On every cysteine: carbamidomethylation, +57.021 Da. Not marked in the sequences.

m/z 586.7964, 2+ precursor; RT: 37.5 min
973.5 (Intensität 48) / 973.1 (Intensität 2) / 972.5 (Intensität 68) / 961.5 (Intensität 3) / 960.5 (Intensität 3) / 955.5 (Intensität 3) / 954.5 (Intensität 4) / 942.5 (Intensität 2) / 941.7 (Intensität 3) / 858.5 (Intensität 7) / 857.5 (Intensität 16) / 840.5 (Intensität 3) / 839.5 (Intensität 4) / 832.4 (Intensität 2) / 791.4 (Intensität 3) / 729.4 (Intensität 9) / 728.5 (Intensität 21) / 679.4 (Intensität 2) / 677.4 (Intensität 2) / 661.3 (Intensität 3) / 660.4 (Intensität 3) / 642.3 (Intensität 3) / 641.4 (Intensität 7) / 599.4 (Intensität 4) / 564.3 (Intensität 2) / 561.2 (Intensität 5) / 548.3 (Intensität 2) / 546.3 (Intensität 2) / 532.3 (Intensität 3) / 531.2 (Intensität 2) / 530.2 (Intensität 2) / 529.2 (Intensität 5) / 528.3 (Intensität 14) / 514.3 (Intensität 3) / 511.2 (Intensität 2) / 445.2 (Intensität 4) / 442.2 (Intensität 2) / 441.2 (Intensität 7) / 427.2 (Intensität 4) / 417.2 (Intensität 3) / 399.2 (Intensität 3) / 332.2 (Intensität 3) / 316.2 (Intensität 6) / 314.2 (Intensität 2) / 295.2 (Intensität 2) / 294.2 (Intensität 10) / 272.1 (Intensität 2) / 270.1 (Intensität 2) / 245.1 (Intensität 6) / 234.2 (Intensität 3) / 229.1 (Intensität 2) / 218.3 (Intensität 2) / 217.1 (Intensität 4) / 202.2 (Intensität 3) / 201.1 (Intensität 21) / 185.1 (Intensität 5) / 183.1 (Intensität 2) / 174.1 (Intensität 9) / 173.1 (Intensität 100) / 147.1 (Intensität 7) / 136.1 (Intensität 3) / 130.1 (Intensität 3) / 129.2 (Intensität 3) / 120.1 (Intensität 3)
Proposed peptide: SLDESLSFFK
How sure: secure
Chemical formula: C54H81N11O18
Calculated mass: 1171.5761 Da
Error: +1.8 ppm
Explained intensity: 68%
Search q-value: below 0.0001
Neutral mass: 1171.578 Da
Order not fixed by the main ion series: S1-L2
Marked peaks: {"y1": 147.1, "y2": 294.2, "y3": 441.2, "y4": 528.3, "y5": 641.4, "y6": 728.5, "y7": 857.5, "y8": 972.5, "b2": 201.1, "b3": 316.2, "b4": 445.2, "b5": 532.3, "y1-H2O": 129.2, "y7-H2O": 839.5, "y8-H2O": 954.5, "b2-H2O": 183.1, "b4-H2O": 427.2, "b5-H2O": 514.3, "a2": 173.1, "a4": 417.2, "immonium F": 120.1, "y3 13C": 442.2, "y4 13C": 529.2, "y5 13C": 642.3, "y6 13C": 729.4, "y7 13C": 858.5}

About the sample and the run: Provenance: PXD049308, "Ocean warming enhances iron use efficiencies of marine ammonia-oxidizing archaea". The origin of the sample is Nitrosopumilus maritimus SCM1. The sample: strain: SCM1; material: whole cells; medium: trace metal clean medium with 1 mM ammonia. Digestion: trypsin. Instrument for these spectra: Orbitrap Fusion. Fragment masses are of low resolution, good to about 0.5 m/z.